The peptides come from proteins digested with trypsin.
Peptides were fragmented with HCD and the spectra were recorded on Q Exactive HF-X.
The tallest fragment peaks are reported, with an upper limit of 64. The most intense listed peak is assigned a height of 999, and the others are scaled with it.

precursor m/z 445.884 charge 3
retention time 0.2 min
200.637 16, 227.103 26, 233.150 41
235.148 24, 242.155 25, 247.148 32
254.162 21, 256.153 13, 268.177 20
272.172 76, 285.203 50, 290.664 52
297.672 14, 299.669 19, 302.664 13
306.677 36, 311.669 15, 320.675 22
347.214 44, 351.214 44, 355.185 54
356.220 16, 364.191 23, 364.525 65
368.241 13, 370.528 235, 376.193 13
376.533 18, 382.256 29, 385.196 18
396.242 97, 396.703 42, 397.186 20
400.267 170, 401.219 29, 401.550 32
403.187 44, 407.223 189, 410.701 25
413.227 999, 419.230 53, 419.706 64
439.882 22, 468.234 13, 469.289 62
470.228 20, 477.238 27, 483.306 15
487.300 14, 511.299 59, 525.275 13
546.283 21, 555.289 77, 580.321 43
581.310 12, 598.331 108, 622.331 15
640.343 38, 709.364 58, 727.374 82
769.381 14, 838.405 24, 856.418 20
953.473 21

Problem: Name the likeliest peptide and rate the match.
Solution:
#1 RKPEEES[Phospho]PRK | fairly high

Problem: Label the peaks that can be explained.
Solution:
ion	m/z
y3^2+	200.637
int(PE)	227.103
y4-H3PO4^2+	235.148
b4-H2O^2+	247.148
int(PR)	254.162
b4^2+	256.153
b2-NH3	268.177
b2	285.203
y5-H3PO4^2+	299.669
b5-H2O^2+	311.669
b5^2+	320.675
y6-H3PO4^2+	364.191
b6-H2O^2+	376.193
b3	382.256
b6^2+	385.196
y3	400.267
precursor-H3PO4^3+	413.227
b7-H3PO4^2+	419.706
precursor-H2O^3+	439.882
b8-H3PO4^2+	468.234
y4-H3PO4	469.289
y8-H3PO4^2+	477.238
a4	483.306
b4	511.299
b9-H3PO4^2+	546.283
y5-H3PO4	598.331
b5-H2O	622.331
b5	640.343
y6-H3PO4	727.374
b6	769.381
b7-H3PO4	838.405
y7-H3PO4	856.418
y8-H3PO4	953.473

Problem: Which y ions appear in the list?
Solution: y3.

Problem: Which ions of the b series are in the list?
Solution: b2, b3, b4, b5 and b6.

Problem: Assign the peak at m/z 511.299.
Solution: You are looking at b4 at m/z 511.299, which corresponds to the first 4 residues (RKPE), charge 1+.

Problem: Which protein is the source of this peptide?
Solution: Nuclear autoantigenic sperm protein (NASP, P49321), residues 720 to 729.